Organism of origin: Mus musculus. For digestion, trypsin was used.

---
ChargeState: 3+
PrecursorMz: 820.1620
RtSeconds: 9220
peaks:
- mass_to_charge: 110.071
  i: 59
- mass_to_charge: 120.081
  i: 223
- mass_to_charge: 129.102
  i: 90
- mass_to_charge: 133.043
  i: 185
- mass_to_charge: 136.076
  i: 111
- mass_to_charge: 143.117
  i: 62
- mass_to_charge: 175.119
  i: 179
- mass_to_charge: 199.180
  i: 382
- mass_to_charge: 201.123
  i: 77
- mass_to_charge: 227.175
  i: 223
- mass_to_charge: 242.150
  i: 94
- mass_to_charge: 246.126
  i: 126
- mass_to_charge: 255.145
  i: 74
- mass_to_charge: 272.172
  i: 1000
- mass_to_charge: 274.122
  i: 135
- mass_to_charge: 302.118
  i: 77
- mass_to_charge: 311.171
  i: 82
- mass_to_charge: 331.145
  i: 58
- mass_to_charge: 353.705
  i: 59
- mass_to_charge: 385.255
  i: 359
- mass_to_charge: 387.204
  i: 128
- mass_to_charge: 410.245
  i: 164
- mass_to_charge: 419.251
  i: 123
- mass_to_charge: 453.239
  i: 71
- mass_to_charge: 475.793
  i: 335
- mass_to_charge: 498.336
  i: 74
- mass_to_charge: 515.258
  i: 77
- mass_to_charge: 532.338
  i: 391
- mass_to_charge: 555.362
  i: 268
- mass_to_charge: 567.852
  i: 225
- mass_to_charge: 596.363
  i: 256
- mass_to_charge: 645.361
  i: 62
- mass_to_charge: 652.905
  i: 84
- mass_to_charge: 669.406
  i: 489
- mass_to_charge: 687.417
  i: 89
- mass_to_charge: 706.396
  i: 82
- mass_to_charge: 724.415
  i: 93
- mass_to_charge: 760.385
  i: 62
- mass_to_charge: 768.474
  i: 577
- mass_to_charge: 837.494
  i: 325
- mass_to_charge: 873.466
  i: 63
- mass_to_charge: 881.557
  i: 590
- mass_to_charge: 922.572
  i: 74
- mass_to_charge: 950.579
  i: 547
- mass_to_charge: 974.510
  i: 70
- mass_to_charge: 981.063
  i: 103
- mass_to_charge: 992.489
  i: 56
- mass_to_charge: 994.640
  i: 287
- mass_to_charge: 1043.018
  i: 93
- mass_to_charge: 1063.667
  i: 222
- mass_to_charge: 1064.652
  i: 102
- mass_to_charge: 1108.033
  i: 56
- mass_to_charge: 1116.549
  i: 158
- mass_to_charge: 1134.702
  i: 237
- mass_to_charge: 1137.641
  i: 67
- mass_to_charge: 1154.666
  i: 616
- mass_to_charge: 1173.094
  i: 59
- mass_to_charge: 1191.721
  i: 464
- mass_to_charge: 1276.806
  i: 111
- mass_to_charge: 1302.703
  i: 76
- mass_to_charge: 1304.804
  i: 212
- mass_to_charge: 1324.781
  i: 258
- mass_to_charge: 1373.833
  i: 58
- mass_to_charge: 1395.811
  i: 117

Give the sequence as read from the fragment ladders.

The 3+ precursor ion, m/z 820.1620, has neutral mass 2457.464 Da.

y ladder, starting at 19.018 for water plus a proton, read from the C-terminus:
y1 175.119: +156.101 = R
y2 272.172: +97.053 = P
y3 385.255: +113.083 = L/I
y4 498.336: +113.081 = L/I
y5 555.362: +57.026 = G
y6 669.406: +114.044 = N
y7 768.474: +99.068 = V
y8 881.557: +113.083 = L/I
y9 994.640: +113.083 = L/I
y10 1154.666: +160.026 = C(+57.02)
y12 1324.781: +170.115 = tentatively A + V, or G + L/I, order unknown
y13 1395.811: +71.030 = A
Difference between MH+ and the last y ion: 1062.66 = an unresolved gap

Starting from a proton (1.007), the b series reads from the N-terminus:
b? 724.415: +723.408 = an unresolved gap
b? 837.494: +113.079 = L/I
b? 950.579: +113.085 = L/I
b? 1063.667: +113.088 = L/I
b? 1134.702: +71.035 = A
b? 1191.721: +57.019 = G
b? 1304.804: +113.083 = L/I

Result: [gap 723.408]LLLAGLC(cam)LLVNGLLPR, incomplete where a mass is shown. Mass does not tell L from I, so L stands for either.

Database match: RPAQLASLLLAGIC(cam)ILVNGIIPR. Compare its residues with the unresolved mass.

723.408: RPAQLAS, 723.403 by calculation
Its calculated mass is 2457.462 Da, and the precursor gives 2457.464.

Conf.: near certain, 99%
Fragment ions: Imm-C(cam) at 133.043, y(1) at 175.119, internal SL at 201.123, internal QL at 242.150, internal IC(cam)-CO at 246.126, y(2)-NH3 at 255.145, y(2) at 272.172, internal IC(cam) at 274.122, internal GIC(cam) at 331.145, b(7)-H2O^2+ at 353.705, y(3) at 385.255, internal IC(cam)I at 387.204, b(8)-H2O^2+ at 410.245, b(8)^2+ at 419.251, b(9)^2+ at 475.793, y(4) at 498.336, b(10)^2+ at 532.338, y(5) at 555.362, b(11)^2+ at 567.852, b(12)^2+ at 596.363, b(13)^2+ at 652.905, y(6) at 669.406, b(7)-H2O at 706.396, b(7) at 724.415, y(7) at 768.474, b(8) at 837.494, y(8) at 881.557, b(9) at 950.579, b(19)^2+ at 981.063, y(9) at 994.640, b(10) at 1063.667, b(11) at 1134.702, y(10)-NH3 at 1137.641, y(10) at 1154.666, b(12) at 1191.721, a(13) at 1276.806, b(13) at 1304.804, y(12) at 1324.781, y(13) at 1395.811
Apparently also in the isolation window: ILFTGNMEHLEVVTLDIQEQK, 3+, precursor 819.76. Ions: b(2) at 227.175, y(5) at 645.361, y(6) at 760.385, y(7) at 873.466, y(8) at 974.510